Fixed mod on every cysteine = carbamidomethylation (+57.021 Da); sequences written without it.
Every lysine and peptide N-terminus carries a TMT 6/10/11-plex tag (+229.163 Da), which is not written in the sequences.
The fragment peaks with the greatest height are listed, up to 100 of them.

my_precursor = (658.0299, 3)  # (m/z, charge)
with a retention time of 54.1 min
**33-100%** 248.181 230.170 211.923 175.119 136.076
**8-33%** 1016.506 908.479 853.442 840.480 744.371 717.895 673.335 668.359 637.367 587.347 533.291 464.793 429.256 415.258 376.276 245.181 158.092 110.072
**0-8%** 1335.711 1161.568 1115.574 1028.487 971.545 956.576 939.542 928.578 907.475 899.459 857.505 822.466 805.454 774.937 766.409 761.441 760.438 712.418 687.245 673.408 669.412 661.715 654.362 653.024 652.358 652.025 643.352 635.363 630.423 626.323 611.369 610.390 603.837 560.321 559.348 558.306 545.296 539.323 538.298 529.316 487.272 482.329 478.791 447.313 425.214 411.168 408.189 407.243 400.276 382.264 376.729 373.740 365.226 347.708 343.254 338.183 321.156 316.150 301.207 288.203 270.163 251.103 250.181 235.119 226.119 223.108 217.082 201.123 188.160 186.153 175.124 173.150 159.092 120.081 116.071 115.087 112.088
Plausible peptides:
* IRETQVYSEVLSYR	very high
Elemental formula: C85[13C]4H143N22[15N]O27 | Monoisotopic mass: 1971.0628 Da | Matched intensity: 43% | Bonds covered: 12 of 13 | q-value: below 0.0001 | Measured neutral mass: 1971.068 Da | Order not fixed by the main ion series: E3-T4
Fragment assignments: 112.09 is imm R-NH3; 136.08 is imm Y; 158.09 is y(1)-NH3; 175.12 is y(1); 230.17 is cleaved tag; 250.18 is b(2)(2+); 316.15 is int. SEV; 321.16 is y(2)-NH3; 338.18 is y(2); 343.25 is b(1); 365.23 is b(4)(2+); 408.19 is y(3)-NH3; 425.21 is y(3); 429.26 is b(5)(2+); 478.79 is b(6)(2+); 482.33 is b(2)-NH3; 538.30 is y(4); 560.32 is b(7)(2+); 603.84 is b(8)(2+); 610.39 is b(3)-H2O; 611.37 is b(3)-NH3; 637.37 is y(5); 652.03 is parent-H2O(3+); 652.36 is parent-NH3(3+); 668.36 is b(9)(2+); 712.42 is b(4)-NH3; 717.90 is b(10)(2+); 766.41 is y(6); 840.48 is b(5)-NH3; 853.44 is y(7); 857.51 is b(5); 928.58 is a(6); 939.54 is b(6)-NH3; 956.58 is b(6); 1016.51 is y(8); 1115.57 is y(9); 1335.71 is b(9)

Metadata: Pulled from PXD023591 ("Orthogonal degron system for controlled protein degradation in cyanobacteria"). Organism: Synechococcus elongatus PCC 7942 = FACHB-805. The study installs and optimizes an orthogonal degron system for inducible, controlled protein degradation in the cyanobacterium Synechococcus elongatus PCC 7942. Proteome-wide effects were assessed by TMT-labelled quantitative proteomics comparing uninduced cultures with cultures induced for 2 h and 4 h, three replicates each, all multiplexed in one run. Conditions of this sample: strain: PCC 7942; method: TMT labelling, nanoLC-MS/MS Q Exactive HF-X, HCD DDA; mixed conditions: uninduced, 2 h induced, 4 h induced degron system (3 replicates each). Digestion protease: trypsin.